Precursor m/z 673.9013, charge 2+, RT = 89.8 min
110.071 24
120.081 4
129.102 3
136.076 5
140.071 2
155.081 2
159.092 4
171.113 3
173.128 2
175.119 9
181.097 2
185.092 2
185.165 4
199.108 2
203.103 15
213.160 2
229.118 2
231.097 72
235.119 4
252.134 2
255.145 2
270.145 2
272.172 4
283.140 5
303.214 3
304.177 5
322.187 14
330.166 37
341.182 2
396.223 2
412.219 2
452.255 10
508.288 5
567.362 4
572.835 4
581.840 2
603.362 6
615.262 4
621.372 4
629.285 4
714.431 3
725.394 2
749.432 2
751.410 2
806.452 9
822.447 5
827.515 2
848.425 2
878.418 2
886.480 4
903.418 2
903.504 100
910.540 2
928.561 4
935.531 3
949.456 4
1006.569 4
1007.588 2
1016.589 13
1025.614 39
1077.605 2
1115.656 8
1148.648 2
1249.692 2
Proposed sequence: ALHPTIFPVVPR
Estimated confidence: 99%
Modified residues: none
Molecular formula: C65H103N17O14
Calculated monoisotopic mass: 1345.7870 Da
Share of listed intensity explained: 24%
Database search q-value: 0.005
Protein's organism: Bos taurus
Residues whose order the peaks leave open: A1-L2, P8-V10
Explained peaks:
110.071 24 imm H
120.081 4 imm F
129.102 3 unassigned
136.076 5 unassigned
140.071 2 unassigned
155.081 2 unassigned
159.092 4 unassigned
171.113 3 unassigned
173.128 2 unassigned
175.119 9 y1
181.097 2 unassigned
185.092 2 unassigned
185.165 4 unassigned
199.108 2 unassigned
203.103 15 unassigned
213.160 2 unassigned
229.118 2 unassigned
231.097 72 unassigned
235.119 4 unassigned
252.134 2 unassigned
255.145 2 y2-NH3
270.145 2 unassigned
272.172 4 y2
283.140 5 unassigned
303.214 3 unassigned
304.177 5 b3-H2O
322.187 14 b3
330.166 37 unassigned
341.182 2 unassigned
396.223 2 unassigned
412.219 2 unassigned
452.255 10 unassigned
508.288 5 unassigned
567.362 4 y5
572.835 4 y10-H2O++
581.840 2 y10++
603.362 6 unassigned
615.262 4 unassigned
621.372 4 unassigned
629.285 4 unassigned
714.431 3 y6
725.394 2 unassigned
749.432 2 unassigned
751.410 2 unassigned
806.452 9 unassigned
822.447 5 unassigned
827.515 2 y7
848.425 2 unassigned
878.418 2 unassigned
886.480 4 unassigned
903.418 2 unassigned
903.504 100 unassigned
910.540 2 unassigned
928.561 4 y8
935.531 3 unassigned
949.456 4 unassigned
1006.569 4 unassigned
1007.588 2 unassigned
1016.589 13 unassigned
1025.614 39 y9
1077.605 2 unassigned
1115.656 8 unassigned
1148.648 2 unassigned
1249.692 2 unassigned
Looks chimeric with: TEVLPGQLGYLR (2+), giving 231.10 (b2); 330.17 (b3); 508.29 (y4); 621.37 (y5); 749.43 (y6); 806.45 (y7); 903.50 (y8); 1016.59 (y9); 1115.66 (y10)

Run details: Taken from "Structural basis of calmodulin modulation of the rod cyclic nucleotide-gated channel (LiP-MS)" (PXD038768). Organism(s): Bos taurus. Sample details: material: rod outer segment membranes. Proteins were cut into peptides with trypsin. Acquisition details: instrument Orbitrap Exploris 480, fragmentation HCD.